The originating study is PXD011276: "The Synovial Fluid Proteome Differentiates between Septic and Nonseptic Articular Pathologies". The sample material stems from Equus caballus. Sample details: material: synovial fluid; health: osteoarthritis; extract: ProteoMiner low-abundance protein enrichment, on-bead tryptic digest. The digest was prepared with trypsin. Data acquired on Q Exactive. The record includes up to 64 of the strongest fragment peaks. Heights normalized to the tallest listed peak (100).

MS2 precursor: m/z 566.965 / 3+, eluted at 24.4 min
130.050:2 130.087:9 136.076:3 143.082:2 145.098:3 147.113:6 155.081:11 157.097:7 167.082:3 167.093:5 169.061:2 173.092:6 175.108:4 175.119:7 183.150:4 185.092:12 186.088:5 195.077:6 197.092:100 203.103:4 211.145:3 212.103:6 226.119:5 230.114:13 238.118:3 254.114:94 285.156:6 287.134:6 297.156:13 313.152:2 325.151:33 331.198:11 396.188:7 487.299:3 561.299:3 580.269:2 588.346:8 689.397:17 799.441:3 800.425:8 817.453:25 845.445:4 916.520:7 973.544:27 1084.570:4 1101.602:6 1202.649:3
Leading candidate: VN(-nh3)GAATTQGVQTTRPSK
Posterior probability: 75%
Competing matches: anything else, probability 25%
Peak identities: y1-17 (130.09); int. AA (143.08); int. AT-28 (145.10); y1 (147.11); int. AT-18 (155.08); y3-18(2+) (157.10); int. PS-18 (167.08); int. AT (173.09); int. TT-28 (175.11); int. PS (185.09); int. QG (186.09); b2 (197.09); int. TT (203.10); int. TQ-18 (212.10); a3 (226.12); int. TQ (230.11); b3 (254.11); int. QGV (285.16); int. TQG (287.13); a4 (297.16); b4 (325.15); y3 (331.20); b5 (396.19); y4 (487.30); b7-18 (580.27); y5 (588.35); y6 (689.40); y7-18 (799.44); y7-17 (800.43); y7 (817.45); y8 (916.52); y9 (973.54); y10-17 (1084.57); y10 (1101.60); y11 (1202.65)